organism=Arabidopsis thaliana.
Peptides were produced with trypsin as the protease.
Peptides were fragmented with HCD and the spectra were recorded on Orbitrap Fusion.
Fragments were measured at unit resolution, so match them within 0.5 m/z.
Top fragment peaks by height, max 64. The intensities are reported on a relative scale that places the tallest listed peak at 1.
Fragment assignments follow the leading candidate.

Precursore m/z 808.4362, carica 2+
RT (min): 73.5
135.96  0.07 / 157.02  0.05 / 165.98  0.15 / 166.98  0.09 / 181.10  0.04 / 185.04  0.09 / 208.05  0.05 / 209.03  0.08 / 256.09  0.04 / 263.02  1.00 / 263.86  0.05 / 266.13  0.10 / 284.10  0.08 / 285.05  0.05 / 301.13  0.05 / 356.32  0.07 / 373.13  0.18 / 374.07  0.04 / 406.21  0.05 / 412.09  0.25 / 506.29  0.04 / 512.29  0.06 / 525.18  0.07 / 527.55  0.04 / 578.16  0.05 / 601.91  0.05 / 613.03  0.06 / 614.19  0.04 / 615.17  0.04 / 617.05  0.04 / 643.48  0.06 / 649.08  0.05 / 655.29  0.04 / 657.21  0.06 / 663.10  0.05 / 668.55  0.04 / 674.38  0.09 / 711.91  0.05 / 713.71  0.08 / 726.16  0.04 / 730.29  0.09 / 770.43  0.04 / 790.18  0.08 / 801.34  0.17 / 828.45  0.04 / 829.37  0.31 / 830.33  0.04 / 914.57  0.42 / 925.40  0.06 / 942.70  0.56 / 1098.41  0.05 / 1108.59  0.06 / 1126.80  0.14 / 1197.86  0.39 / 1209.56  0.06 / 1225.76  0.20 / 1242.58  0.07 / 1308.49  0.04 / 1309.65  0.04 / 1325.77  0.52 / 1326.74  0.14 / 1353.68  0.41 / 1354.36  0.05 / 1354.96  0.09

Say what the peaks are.
y1 = 165.98; y2 = 263.02; y6 = 674.38; b4 = 512.29; b5 = 643.48; b6 = 730.29; b7 = 829.37; b8 = 942.70; b10 = 1126.80; b11 = 1225.76; b12 = 1353.68; y3-18 = 373.13; y6-17 = 657.21; y7-17 = 770.43; b8-17 = 925.40; b10-18 = 1108.59; a7 = 801.34; b7 isotope = 830.33

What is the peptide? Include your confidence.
{"RQINMSVLPSVQPF": 0.99}

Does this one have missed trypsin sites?
1 in total, after R1.

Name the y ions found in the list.
y1, y2 and y6.

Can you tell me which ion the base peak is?
The ion at m/z 263.02 is y2, corresponding to the last 2 residues (PF), charge 1+.